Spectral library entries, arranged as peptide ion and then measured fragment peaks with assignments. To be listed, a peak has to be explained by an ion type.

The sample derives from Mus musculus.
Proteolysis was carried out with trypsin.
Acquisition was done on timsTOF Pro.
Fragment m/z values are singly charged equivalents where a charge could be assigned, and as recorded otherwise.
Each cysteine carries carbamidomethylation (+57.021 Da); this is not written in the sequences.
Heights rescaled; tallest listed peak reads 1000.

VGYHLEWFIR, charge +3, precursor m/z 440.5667
223.155 / 28 (int HL-28)
251.150 / 57 (int HL)
271.174 / 32 (y2-17)
288.202 / 60 (y2)
301.128 / 62 (int YH)
358.149 / 247 (int GYH)
414.209 / 51 (int YHL)
435.271 / 189 (y3)
471.231 / 107 (int GYHL)
621.350 / 534 (y4)
699.343 / 27 (b6)
732.381 / 45 (y5-18)
733.372 / 59 (y5-17)
750.391 / 1000 (y5)
863.474 / 948 (y6)
1000.530 / 506 (y7)
1163.592 / 54 (y8)
1220.614 / 378 (y9)
ID confidence: confident

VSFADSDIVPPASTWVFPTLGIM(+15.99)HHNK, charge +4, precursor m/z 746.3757
389.131 / 13 (int ADSD)
398.214 / 12 (y3)
415.217 / 15 (int SDIV)
520.239 / 12 (b5)
704.284 / 34 (b7-18)
722.297 / 137 (b7)
807.386 / 41 (a8)
817.370 / 68 (b8-18)
835.381 / 123 (b8)
852.412 / 52 (y7)
916.438 / 31 (b9-18)
934.451 / 43 (b9)
1066.538 / 15 (y9)
1145.583 / 11 (y10-18)
1163.597 / 82 (y10)
1310.662 / 59 (y11)
1409.727 / 29 (y12)
1595.813 / 24 (y13)
1696.860 / 14 (y14)
1783.891 / 17 (y15)
1951.982 / 154 (y17)
1985.035 / 70 (y18-64)
2031.018 / 96 (y18-18)
2049.031 / 1000 (y18)
2148.106 / 15 (y19)
ID confidence: confident